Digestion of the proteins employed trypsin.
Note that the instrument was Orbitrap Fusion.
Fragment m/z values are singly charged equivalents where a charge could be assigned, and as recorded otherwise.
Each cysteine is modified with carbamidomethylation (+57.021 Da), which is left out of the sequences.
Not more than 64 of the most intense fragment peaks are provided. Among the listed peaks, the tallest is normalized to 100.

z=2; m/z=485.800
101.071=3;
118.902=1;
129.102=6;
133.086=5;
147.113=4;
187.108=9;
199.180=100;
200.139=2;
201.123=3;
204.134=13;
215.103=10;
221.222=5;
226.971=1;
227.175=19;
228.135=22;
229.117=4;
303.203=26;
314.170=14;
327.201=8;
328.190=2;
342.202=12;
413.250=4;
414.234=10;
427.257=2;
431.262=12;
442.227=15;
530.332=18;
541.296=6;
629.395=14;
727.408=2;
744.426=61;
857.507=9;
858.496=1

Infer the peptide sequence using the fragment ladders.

The precursor at m/z 485.800, charge 2+, has a neutral mass of 969.585 Da.

y ions: C-terminus first, starting mass water plus a proton (19.018):
y1 147.113: +128.095 = K
y2 204.134: +57.021 = G
y3 303.203: +99.069 = V
y4 431.262: +128.059 = Q
y5 530.332: +99.070 = V
y6 629.395: +99.063 = V
y7 744.426: +115.031 = D
y8 857.507: +113.081 = L/I
MH+ - last y ion: 113.09 = L/I

b ladder as read from the N-terminus, with a proton (1.007) as the base:
b2 227.175: +226.168 = maybe L/I + L/I
b3 342.202: +115.027 = D

For the matched peptide, LLDVVQVGK, the calculated mass is 969.586 Da. The steps do not tell L from I, so the letters chosen there are not shown by the ladders.

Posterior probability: 0.99
Fragment annotation: a2 at 199.180; y7 at 744.426; y3 at 303.203; internal-VQ at 228.135; b2 at 227.175; y5 at 530.332; internal-DVVQ at 442.227; y6 at 629.395; internal-DVV at 314.170; y2 at 204.134; b3 at 342.202; y4 at 431.262; internal-DV at 215.103; y4-NH3 at 414.234; y8 at 857.507; y2-NH3 at 187.108; internal-VVQ at 327.201; y1-H2O at 129.102; y1 at 147.113; y4-H2O at 413.250; internal-LD at 229.117; internal-LD-CO at 201.123; imm Q at 101.071; internal-VQ-CO at 200.139; internal-LDVV at 427.257